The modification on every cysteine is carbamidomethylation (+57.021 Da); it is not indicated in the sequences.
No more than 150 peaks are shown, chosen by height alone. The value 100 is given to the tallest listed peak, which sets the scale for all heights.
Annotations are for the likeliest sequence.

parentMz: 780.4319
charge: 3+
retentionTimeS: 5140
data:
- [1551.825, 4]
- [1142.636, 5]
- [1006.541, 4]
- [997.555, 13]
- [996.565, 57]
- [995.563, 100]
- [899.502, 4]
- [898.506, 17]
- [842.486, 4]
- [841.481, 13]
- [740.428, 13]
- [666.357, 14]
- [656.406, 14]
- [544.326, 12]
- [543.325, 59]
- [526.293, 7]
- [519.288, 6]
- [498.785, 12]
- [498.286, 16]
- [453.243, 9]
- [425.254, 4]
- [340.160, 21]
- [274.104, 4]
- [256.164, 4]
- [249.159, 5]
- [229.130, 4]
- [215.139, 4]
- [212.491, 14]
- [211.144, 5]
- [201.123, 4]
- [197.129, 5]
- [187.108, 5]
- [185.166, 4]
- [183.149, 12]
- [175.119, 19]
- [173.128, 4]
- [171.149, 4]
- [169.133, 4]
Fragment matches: 175.119 = y1 +R | 543.325 = y5 | 656.406 = y6 +I | 841.481 = y8 +GQ | 898.506 = y9 +G | 995.563 = y10 +P | 498.286 = y10^2+ | 1142.636 = y11 +F | 215.139 = b2 +LT | 740.428 = b8 | 526.293 = y5-17 | 197.129 = b2-18 | 183.149 = internal IP-28 | 211.144 = internal IP | 256.164 = internal LAA | 274.104 = internal ASD | 340.160 = internal PGGQ | 453.243 = internal PGGQI | 498.785 = y10^2+ M+1 | 544.326 = y5 M+1 | 842.486 = y8 M+1 | 899.502 = y9 M+1 | 996.565 = y10 M+1
Peptide: LTAAQLAALASDAFPGGQIPSALR
Probability correct: 90%
Precursor error: +4.0 ppm

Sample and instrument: The sample was obtained from Hyphomicrobium sp. MC8b. Recorded for this sample: strain: MC8b; material: cells; medium: mineral minimal medium; time: exponential phase; genome: PRJEB40967. The digest was prepared with trypsin. Run on Q Exactive HF.